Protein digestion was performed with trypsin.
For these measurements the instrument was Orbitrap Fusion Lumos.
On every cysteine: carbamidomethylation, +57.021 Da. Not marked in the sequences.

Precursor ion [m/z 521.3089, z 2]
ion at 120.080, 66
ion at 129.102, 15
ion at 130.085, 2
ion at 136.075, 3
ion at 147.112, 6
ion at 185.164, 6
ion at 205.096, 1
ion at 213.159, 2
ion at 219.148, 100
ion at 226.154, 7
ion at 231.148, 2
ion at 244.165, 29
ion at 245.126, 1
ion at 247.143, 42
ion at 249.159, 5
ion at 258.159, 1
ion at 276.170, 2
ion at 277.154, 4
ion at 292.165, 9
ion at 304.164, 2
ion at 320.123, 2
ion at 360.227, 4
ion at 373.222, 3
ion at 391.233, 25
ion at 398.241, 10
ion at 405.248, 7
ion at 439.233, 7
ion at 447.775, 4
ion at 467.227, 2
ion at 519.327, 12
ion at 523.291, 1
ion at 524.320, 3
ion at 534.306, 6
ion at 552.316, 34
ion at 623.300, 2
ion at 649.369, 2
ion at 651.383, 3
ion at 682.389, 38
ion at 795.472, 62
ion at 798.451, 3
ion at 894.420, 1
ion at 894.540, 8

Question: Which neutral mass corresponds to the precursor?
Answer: 1040.603 Da, found by subtracting 1.00728 from the m/z and multiplying the difference by 2.

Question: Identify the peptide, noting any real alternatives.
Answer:
1. FVIYKFPK (0.99)

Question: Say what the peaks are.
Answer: 147.112 = y1; 244.165 = y2; 391.233 = y3; 519.327 = y4; 682.389 = y5; 795.472 = y6; 398.241 = y6++; 894.540 = y7; 447.775 = y7++; 247.143 = b2; 360.227 = b3; 523.291 = b4; 651.383 = b5; 798.451 = b6; 129.102 = y1-H2O; 130.085 = y1-NH3; 226.154 = y2-H2O; 373.222 = y3-H2O; 219.148 = a2; 185.164 = internal-VI-CO; 213.159 = internal-VI; 245.126 = internal-FP; 249.159 = internal-IY-CO; 276.170 = internal-KF; 277.154 = internal-IY; 292.165 = internal-YK; 405.248 = internal-IYK; 439.233 = internal-YKF; 552.316 = internal-IYKF; 120.080 = immonium F; 136.075 = immonium Y